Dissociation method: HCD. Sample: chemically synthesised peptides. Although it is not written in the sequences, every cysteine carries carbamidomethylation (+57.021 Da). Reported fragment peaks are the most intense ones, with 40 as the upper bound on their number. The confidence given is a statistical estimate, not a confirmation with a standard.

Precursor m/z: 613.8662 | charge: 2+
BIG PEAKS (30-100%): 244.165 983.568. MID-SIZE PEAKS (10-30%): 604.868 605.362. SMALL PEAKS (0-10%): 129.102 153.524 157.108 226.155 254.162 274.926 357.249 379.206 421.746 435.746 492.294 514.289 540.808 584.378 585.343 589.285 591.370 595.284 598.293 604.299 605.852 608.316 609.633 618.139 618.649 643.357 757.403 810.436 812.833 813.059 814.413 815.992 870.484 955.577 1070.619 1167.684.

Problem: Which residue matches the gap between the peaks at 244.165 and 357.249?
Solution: The peaks are 113.084 apart, matching leucine or isoleucine (L/I) with residue mass 113.084.

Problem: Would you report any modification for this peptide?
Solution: The answer is no.

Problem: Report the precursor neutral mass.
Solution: Multiplying (m/z − 1.00728) by 2 gives a neutral mass of 1225.718 Da.

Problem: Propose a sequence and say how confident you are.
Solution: RPFLENLIPK - 99%

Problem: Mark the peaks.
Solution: 129.102 = y1-H2O; 226.155 = y2-H2O; 244.165 = y2; 254.162 = b2; 357.249 = y3; 379.206 = b6^2; 435.746 = b7^2; 540.808 = b9^2; 584.378 = y5; 604.868 = prec-H2O^2; 643.357 = b5; 757.403 = b6; 870.484 = b7; 955.577 = a8; 983.568 = b8; 1070.619 = y9